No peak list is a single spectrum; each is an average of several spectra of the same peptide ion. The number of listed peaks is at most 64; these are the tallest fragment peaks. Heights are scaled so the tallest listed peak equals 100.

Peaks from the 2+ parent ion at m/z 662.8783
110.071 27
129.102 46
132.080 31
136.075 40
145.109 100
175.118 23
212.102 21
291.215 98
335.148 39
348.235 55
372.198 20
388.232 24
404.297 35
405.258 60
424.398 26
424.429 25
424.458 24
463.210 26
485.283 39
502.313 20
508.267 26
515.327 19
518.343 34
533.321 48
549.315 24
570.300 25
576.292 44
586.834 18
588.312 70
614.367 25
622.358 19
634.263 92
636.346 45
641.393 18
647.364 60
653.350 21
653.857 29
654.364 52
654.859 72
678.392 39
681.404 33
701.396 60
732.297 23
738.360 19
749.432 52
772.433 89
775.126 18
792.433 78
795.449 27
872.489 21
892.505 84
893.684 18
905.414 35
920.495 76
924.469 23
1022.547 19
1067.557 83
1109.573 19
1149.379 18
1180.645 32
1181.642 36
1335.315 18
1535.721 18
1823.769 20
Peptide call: [iTRAQ4plex]-LFQNYNLLR (99%)
Modified residues: an iTRAQ 4-plex tag on the N-terminus
Share of listed intensity explained: 31%
Interpreted peaks: y1 +R 175.118; y4 +NLL 515.327; y5 +Y 678.392; y6 +N 792.433; y7 +Q 920.495; y8 +F 1067.557; b2 +[iTRAQ4plex]-LF 405.258; b3 +Q 533.321; b4 +N 647.364; b6 +YN 924.469; p-NH3++ 654.364; immonium Y 136.075; tag ion 145.109; p-NH3++ M+1 654.859

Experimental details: The sample material stems from Plasmodium falciparum. For these spectra the fragmentation method was HCD.